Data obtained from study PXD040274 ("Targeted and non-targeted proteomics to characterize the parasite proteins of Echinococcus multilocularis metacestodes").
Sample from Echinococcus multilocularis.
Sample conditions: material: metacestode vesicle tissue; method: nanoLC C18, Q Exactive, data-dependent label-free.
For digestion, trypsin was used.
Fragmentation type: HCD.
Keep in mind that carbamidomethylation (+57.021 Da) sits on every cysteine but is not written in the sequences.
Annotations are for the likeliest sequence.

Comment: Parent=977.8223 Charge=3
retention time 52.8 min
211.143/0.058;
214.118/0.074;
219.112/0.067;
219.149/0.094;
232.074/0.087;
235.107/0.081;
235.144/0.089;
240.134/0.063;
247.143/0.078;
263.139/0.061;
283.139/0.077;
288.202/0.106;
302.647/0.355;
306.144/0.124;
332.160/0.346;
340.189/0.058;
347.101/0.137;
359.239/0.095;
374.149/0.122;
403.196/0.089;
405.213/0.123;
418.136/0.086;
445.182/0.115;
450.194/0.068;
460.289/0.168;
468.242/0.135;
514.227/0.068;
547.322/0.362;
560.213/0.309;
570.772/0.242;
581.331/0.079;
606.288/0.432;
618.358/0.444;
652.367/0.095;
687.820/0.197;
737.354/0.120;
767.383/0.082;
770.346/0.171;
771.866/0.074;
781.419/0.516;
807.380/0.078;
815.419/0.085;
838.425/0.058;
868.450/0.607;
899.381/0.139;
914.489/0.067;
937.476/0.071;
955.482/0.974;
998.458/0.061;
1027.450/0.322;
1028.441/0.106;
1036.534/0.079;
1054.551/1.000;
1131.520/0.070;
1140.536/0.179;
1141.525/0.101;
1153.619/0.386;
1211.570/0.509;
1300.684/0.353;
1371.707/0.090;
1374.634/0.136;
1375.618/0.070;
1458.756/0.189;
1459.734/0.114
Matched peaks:
288.202: y2
359.239: y3
460.289: y4
547.322: y5
618.358: y6
781.419: y7
868.450: y8
955.482: y9
1054.551: y10
1153.619: y11
1300.684: y12
1458.756: y14
214.118: b3
374.149: b4
445.182: b5
560.213: b6
770.346: b8
1027.450: b10
1140.536: b11
1211.570: b12
1374.634: b13
937.476: y9-H2O
1036.534: y10-H2O
211.143: internal-PL
219.112: internal-AF
219.149: internal-FV-CO
232.074: internal-AC
235.107: internal-AY
235.144: internal-YV-CO
247.143: internal-FV
263.139: internal-YV
306.144: internal-SAF
347.101: internal-CAD
405.213: internal-VSAF
418.136: internal-ACAD
468.242: internal-PLEQ
581.331: internal-PLEQL
652.367: internal-PLEQLA
Proposed peptide: AAACADPLEQLAYVSAFVVSSYASTALR (0.99)
Modifications: only the fixed ones
Monoisotopic mass: 2930.4484 Da
Precursor error: -1.1 ppm
Backbone bonds with an ion: 21 of 27
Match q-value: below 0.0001
Protein's organism: Echinococcus multilocularis
Order taken from the database: P7-L8, E9-Q10, S15-A16, L27-R28